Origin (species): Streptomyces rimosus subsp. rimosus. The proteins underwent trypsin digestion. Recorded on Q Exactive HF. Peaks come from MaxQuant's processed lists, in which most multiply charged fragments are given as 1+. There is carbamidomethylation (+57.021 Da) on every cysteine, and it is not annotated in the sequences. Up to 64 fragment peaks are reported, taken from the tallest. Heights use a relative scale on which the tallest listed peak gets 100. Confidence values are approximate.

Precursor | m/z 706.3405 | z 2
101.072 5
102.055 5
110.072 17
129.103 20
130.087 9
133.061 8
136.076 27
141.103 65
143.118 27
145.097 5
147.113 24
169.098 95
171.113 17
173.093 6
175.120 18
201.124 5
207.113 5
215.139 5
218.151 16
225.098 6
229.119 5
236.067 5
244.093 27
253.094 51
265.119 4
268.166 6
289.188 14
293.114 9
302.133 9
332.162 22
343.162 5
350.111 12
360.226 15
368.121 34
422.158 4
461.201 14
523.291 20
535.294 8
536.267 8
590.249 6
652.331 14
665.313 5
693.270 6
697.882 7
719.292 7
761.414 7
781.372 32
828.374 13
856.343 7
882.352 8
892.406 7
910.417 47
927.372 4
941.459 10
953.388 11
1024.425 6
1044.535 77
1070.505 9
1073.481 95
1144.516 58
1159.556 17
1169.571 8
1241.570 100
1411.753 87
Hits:
1. VAPAYEEEYAAAK | 0.99
PTMs: none | Chemical formula: C64H94N14O22 | Explained intensity: 60% | From protein: 3D-(3,5/4)-trihydroxycyclohexane-1,2-dione hydrolase (iolD, A0ABY3Z897) | Protein's organism: Streptomyces rimosus | Order taken from the database: V1-A2
Fragment annotation:
  147.113 y1 +K
  218.151 y2 +A
  289.188 y3 +A
  360.226 y4 +A
  523.291 y5 +Y
  652.331 y6 +E
  781.372 y7 +E
  910.417 y8 +E
  1073.481 y9 +Y
  1144.516 y10 +A
  1241.570 y11 +P
  171.113 b2 +VA
  268.166 b3 +P
  129.103 y1-H2O
  130.087 y1-NH3
  201.124 y2-NH3
  892.406 y8-H2O
  143.118 a2
  141.103 internal AP-CO
  169.098 internal AP
  265.119 internal YE-CO
  293.114 internal YE
  332.162 internal PAY
  422.158 internal YEE
  461.201 internal PAYE
  590.249 internal PAYEE
  719.292 internal PAYEEE
  102.055 E immonium
  136.076 Y immonium